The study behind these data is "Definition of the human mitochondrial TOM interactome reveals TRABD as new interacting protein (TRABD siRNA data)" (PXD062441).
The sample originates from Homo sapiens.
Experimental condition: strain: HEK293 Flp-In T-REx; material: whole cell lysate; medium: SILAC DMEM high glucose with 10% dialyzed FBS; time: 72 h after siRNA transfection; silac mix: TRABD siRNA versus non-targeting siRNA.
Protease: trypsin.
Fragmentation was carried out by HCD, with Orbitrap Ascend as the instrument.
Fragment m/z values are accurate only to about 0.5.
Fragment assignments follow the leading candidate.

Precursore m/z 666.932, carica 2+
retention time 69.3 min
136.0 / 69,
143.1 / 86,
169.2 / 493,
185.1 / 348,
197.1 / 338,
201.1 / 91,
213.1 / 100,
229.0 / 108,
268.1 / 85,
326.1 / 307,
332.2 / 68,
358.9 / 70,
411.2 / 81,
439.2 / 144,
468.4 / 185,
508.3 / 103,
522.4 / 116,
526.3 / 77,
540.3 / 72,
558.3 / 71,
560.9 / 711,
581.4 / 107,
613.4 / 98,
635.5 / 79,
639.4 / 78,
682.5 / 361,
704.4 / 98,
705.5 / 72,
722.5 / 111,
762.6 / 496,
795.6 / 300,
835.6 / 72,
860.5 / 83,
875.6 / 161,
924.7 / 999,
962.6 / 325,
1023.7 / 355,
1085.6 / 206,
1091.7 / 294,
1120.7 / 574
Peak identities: {"y2": 268.1, "y4": 468.4, "y5": 581.4, "y6": 682.5, "y7": 795.6, "y8": 924.7, "y9": 1023.7, "y10": 1120.7, "y10^2": 560.9, "b2": 213.1, "a2": 185.1}
Proposed peptide: IVPVEITISLLK[+8.0142]
Confidence in the match: high
Other contenders: none found
Molecular formula: C57[13C]6H113N11[15N]2O17
Calculated monoisotopic mass: 1331.8519 Da
Explained intensity: 48%
Bonds covered: 8 of 11
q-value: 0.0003
Source protein: UMP-CMP kinase (CMPK1, P30085)
Position in protein: 62-73
Organism: Homo sapiens
Neutral mass: 1331.849 Da